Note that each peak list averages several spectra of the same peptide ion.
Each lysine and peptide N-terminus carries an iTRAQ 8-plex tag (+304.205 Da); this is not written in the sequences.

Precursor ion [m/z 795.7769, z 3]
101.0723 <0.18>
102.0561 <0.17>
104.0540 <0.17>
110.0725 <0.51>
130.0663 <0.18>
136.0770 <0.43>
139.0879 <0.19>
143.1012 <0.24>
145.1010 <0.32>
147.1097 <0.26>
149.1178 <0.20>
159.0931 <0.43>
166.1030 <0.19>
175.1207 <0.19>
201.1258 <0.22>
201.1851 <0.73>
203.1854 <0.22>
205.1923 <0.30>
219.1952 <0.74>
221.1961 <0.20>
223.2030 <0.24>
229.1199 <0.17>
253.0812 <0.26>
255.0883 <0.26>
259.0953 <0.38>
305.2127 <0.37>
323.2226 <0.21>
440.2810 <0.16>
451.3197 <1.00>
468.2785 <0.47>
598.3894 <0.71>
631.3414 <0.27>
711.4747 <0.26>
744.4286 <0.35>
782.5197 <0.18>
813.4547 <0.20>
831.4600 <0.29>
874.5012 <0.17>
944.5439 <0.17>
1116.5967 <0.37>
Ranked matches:
* YYLSLGDLDSATALFK | very high, 99%
Modifications: only the fixed ones
Molecular formula: C97[13C]14H173N23[15N]2O32
Theoretical neutral mass: 2384.3089 Da
Organism: Escherichia coli
Order not shown by the fragments: G6-D7, L8-T12
Fragment matches: 451.3197 [y1] | 598.3894 [y2] | 468.2785 [b1] | 136.0770 [Imm-Y] | 1116.5967 [b7] | 305.2127 [cleaved tag] | 744.4286 [b3] | 831.4600 [b4] | 631.3414 [b2] | 711.4747 [y3] | 813.4547 [b4-H2O] | 782.5197 [y4] | 944.5439 [b5] | 440.2810 [a1]

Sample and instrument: The sample was taken from Escherichia coli. Fragmentation type: HCD.